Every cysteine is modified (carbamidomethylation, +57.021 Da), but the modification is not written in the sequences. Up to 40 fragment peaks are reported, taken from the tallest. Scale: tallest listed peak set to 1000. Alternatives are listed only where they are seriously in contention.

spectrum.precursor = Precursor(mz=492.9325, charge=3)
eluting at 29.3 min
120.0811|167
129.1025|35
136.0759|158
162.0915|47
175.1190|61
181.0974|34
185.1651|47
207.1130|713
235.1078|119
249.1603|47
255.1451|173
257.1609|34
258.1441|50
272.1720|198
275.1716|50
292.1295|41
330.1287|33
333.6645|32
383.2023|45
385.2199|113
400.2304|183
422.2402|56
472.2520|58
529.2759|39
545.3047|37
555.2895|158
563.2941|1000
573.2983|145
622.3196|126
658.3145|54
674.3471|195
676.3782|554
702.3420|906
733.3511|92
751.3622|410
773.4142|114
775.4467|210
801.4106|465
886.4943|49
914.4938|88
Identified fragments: 175.1190 (y1+) | 272.1720 (y2+) | 400.2304 (y3+) | 563.2941 (y4+) | 676.3782 (y5+) | 775.4467 (y6+) | 385.2199 (b3+) | 472.2520 (b4+) | 573.2983 (b5+) | 702.3420 (b6+) | 801.4106 (b7+) | 914.4938 (b8+) | 255.1451 (y2-NH3+) | 383.2023 (y3-NH3+) | 555.2895 (b5-H2O+) | 545.3047 (a5+) | 674.3471 (a6+) | 773.4142 (a7+) | 886.4943 (a8+) | 292.1295 (internal-YQ) | 136.0759 (imm(Y))
Peptide matches:
1) RIDSTEVIYQPR | 99%
Mods: none
Calculated mass: 1475.7732 Da
Species: Homo sapiens
Residues the ladder does not order: R1-D3

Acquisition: Sample from Homo sapiens. MS2 fragmentation method: HCD.